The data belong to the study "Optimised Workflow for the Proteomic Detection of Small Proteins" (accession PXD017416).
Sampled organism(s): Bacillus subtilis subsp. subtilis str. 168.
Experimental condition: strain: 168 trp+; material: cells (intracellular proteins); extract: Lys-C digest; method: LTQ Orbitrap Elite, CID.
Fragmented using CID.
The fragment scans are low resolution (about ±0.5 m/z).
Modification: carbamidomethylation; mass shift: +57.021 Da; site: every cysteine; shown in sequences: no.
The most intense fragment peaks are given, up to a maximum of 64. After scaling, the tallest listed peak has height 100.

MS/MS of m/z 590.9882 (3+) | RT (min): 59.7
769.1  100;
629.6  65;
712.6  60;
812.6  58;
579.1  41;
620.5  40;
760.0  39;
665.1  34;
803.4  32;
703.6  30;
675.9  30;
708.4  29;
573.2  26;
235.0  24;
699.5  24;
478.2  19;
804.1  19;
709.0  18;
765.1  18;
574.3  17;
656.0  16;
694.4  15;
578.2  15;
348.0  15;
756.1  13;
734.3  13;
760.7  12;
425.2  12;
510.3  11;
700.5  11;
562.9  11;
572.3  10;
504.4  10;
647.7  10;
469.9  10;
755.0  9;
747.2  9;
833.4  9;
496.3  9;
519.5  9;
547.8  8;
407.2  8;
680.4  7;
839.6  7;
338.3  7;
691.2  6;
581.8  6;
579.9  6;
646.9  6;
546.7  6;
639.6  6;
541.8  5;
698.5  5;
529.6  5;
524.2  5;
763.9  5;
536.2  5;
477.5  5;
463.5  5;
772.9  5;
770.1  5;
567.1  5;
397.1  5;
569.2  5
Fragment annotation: 235.0 y2, 348.0 y3, 578.2 y5, 734.3 y6, 833.4 y7, 524.2 y9²⁺, 629.6 y11²⁺, 665.1 y12²⁺, 708.4 y13²⁺, 765.1 y14²⁺, 469.9 b9²⁺, 519.5 b10²⁺, 647.7 b12²⁺, 712.6 b13²⁺, 769.1 b14²⁺, 812.6 b15²⁺, 425.2 b4-H2O, 703.6 b13-H2O²⁺, 760.0 b14-H2O²⁺, 803.4 b15-H2O²⁺
Proposed peptide: ELLSAPLDVVRTELSE
Estimated probability: 99%
Mods: none | Explained intensity: 54% | Taxon: Bacillus subtilis | Precursor neutral mass: 1769.943 Da